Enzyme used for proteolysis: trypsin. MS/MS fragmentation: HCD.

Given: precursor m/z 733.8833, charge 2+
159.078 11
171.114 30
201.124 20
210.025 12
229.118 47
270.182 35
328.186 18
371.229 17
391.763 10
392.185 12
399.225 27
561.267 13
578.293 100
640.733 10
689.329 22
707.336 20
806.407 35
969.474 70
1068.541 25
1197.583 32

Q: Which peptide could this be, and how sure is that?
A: GIVEVYVEPYGNK
ID confidence: 99%

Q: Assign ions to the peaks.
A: 171.114 (b2) | 201.124 (int VE-CO) | 229.118 (int VE) | 270.182 (b3) | 328.186 (int VEV) | 371.229 (a4) | 392.185 (int EVY) | 399.225 (b4) | 561.267 (y5-NH3) | 578.293 (y5) | 689.329 (y6-H2O) | 707.336 (y6) | 806.407 (y7) | 969.474 (y8) | 1068.541 (y9) | 1197.583 (y10)

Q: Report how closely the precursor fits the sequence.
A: Calculated m/z: 733.8799; error: +4.6 ppm.